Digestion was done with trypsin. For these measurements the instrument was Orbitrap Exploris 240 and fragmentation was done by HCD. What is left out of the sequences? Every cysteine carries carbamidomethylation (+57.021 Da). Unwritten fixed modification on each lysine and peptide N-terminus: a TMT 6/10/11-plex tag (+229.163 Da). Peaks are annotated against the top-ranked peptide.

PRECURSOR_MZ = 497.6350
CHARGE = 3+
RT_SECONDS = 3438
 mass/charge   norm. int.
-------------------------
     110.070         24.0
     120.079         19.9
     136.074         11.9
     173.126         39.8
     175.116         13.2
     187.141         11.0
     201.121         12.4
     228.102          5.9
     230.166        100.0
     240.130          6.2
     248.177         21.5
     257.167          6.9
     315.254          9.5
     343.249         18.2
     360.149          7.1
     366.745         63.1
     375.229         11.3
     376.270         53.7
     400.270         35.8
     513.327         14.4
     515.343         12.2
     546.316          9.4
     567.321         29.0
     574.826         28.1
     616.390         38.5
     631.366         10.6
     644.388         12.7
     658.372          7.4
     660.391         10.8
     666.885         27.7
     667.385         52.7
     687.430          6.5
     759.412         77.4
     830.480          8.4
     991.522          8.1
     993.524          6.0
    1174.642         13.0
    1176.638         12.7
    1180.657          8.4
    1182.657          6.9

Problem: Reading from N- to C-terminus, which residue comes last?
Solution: K = lysine.

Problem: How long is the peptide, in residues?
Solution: A total of 9 residues.

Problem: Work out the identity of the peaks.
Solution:
ion	m/z
y1+ +K	376.270
y4++ +VTR	366.745
y7++ +PFD	546.316
y8++ +G	574.826
b1+ +L	343.249
b2+ +G	400.270
b4+ +PF	644.388
b5+ +D	759.412
y2-NH3+	515.343
y3-NH3+	616.390
y5-NH3+	830.480
a1+	315.254
int(VT-CO)	173.126
int(VT)	201.121
int(PFD)	360.149
immonium F	120.079
cleaved tag	230.166

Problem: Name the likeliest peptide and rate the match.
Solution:
1. LGPFDVTRK: high, 99%

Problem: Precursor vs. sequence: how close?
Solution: From the calculated m/z, 497.6414, an error of -12.8 ppm follows.

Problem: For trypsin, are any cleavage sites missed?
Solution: Missed sites: 1, after R8.

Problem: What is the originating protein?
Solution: Replication factor C subunit 1 (Rfc1, P35601), residues 830 to 838.